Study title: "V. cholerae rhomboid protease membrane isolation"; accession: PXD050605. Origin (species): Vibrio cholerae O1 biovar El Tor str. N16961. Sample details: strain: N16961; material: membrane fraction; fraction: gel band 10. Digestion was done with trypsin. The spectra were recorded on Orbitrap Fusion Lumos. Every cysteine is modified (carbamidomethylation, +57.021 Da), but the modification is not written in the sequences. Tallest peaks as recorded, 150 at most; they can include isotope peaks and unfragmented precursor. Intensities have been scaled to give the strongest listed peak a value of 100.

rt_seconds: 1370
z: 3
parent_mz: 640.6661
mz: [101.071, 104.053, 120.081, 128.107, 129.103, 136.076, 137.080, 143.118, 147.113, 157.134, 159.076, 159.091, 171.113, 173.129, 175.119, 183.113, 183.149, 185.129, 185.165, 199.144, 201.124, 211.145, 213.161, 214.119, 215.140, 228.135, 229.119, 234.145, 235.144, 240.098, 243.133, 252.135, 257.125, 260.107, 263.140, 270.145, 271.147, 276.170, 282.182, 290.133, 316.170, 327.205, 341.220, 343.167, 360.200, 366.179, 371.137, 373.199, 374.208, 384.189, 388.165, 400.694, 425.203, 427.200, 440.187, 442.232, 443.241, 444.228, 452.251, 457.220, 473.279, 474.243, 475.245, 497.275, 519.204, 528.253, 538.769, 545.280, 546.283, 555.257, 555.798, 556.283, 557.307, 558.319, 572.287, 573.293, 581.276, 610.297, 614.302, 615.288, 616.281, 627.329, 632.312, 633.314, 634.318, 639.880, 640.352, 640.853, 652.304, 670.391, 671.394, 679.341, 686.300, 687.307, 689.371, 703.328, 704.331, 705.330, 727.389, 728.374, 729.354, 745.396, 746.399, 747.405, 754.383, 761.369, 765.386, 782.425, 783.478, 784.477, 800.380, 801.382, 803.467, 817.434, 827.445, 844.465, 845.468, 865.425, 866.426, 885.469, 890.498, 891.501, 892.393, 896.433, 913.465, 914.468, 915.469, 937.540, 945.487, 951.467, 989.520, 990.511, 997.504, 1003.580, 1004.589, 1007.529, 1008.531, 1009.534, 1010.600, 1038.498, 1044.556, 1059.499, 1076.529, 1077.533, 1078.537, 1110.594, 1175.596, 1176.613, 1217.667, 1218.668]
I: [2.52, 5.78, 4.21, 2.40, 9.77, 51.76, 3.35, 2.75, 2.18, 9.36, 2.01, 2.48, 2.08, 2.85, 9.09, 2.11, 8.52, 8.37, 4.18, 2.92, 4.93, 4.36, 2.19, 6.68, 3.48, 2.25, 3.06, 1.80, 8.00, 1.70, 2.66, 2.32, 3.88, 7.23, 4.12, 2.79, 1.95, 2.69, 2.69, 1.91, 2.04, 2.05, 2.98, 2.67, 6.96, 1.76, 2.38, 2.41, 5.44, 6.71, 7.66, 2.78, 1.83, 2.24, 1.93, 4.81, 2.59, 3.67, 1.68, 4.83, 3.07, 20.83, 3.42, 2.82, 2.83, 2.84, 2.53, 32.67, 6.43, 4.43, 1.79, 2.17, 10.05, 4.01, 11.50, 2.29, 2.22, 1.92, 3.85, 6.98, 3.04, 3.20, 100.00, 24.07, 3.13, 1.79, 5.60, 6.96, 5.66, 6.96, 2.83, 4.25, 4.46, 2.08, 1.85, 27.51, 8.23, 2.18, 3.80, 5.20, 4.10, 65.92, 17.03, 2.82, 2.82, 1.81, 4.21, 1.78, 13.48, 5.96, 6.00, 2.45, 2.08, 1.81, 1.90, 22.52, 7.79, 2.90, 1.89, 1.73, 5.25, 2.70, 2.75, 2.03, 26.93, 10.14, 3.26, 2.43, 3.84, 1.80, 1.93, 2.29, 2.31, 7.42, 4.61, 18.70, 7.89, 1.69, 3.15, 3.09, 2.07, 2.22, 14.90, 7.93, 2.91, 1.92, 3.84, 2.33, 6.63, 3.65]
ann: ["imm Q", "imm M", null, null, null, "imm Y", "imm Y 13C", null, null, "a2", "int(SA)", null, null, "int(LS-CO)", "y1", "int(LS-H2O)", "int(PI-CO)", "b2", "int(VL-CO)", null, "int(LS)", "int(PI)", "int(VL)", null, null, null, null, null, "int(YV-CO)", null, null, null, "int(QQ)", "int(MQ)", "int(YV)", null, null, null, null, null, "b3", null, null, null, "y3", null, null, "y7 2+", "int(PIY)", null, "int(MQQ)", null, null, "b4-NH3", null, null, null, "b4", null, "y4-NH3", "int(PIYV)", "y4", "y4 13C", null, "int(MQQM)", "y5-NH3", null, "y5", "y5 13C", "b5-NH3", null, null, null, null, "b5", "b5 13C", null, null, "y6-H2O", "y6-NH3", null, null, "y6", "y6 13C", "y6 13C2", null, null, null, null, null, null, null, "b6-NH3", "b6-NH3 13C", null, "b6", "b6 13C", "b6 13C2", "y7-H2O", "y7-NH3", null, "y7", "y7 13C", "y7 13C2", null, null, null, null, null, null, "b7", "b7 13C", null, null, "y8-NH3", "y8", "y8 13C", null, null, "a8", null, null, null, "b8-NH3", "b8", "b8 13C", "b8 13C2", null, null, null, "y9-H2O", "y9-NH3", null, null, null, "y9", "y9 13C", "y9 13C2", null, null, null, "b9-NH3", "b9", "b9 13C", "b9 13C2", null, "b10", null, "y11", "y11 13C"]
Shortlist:
1. ALMQQMPIYVLSANGQR	99%
Calculated monoisotopic mass: 1918.9757 Da
Bond coverage: 14 of 16
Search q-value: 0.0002
Protein: Serine/threonine kinase YeaG (VC_1872, Q9KQX5)
Residues: 125-141
Order not shown by the fragments: A1-L2, G15-Q16